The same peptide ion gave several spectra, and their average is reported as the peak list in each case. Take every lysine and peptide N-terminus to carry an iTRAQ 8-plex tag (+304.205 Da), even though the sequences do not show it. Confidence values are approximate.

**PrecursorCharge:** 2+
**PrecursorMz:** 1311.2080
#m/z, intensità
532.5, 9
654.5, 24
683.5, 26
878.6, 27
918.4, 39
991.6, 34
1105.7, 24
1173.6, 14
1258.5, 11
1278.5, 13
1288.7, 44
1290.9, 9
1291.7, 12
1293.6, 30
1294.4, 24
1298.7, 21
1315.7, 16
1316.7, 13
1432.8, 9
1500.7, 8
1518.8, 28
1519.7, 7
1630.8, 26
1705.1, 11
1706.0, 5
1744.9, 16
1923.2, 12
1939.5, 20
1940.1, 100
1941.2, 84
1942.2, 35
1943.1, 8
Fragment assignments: 918.4 (y9) | 1258.5 (y12) | 1315.7 (y13) | 1630.8 (y16) | 1940.1 (y19) | 878.6 (b5) | 991.6 (b6) | 1298.7 (y13-NH3) | 1500.7 (y15-NH3) | 1923.2 (y19-NH3) | 1173.6 (b8-H2O) | 1288.7 (b9-H2O) | 654.5 (a3) | 1316.7 (y13 isotope) | 1941.2 (y19 isotope)
Candidates:
* TLYPVLLSN[Deamidated]GNLISQGDIEGGR [good]
Modifications: deamidation on N9
Elemental formula: C108[13C]7H189N30[15N]O38
Calculated monoisotopic mass: 2620.4015 Da
Bonds covered: 6 of 21
Protein match: Puromycin-sensitive aminopeptidase (MPA1, Q8H0S9)
Residues: 154-175
Species: Arabidopsis thaliana
Order not shown by the fragments: T1-Y3, P4-V5, L7-N9, N11-I13, S14-R22

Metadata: Organism of origin: Arabidopsis thaliana. For these spectra the fragmentation method was CID. Fragment m/z values are accurate only to about 0.5.